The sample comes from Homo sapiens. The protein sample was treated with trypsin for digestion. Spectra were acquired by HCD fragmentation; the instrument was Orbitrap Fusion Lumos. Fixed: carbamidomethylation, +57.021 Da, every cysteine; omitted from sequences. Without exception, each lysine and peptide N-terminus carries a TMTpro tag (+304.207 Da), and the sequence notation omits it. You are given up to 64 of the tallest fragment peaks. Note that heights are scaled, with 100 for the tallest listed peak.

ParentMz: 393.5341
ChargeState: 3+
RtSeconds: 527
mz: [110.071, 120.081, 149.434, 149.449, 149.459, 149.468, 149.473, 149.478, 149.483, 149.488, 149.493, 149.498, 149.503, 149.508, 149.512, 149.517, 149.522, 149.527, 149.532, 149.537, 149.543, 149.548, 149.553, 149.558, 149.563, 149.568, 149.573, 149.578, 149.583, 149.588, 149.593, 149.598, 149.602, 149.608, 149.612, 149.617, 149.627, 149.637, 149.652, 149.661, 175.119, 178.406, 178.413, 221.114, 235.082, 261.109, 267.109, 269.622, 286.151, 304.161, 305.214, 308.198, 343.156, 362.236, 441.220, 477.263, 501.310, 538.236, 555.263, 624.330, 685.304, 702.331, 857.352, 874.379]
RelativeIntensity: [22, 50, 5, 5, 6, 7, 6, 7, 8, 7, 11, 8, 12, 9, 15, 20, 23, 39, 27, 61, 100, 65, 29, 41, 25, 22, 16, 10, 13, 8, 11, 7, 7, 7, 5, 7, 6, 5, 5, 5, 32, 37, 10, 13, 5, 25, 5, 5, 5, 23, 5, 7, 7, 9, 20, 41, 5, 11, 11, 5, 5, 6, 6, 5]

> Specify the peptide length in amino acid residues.
7 residues long.

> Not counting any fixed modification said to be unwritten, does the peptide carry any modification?
No, nothing to report.

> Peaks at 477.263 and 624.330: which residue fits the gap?
That is a gap of 147.067, so it matches phenylalanine (F) (residue mass 147.068).

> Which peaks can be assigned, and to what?
175.119 (y(1)), 304.161 (y(2)), 441.220 (y(3)), 221.114 (y(3)^2), 555.263 (y(4)), 702.331 (y(5)), 362.236 (b(1)), 477.263 (b(2)), 624.330 (b(3)), 286.151 (y(2)-18), 538.236 (y(4)-17), 269.622 (y(4)-17^2), 685.304 (y(5)-17), 343.156 (y(5)-17^2), 110.071 (imm. H), 120.081 (imm. F), 305.214 (cleaved tag)

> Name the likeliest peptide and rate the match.
GDFNHER, probability 0.99

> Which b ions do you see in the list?
b1, b2 and b3.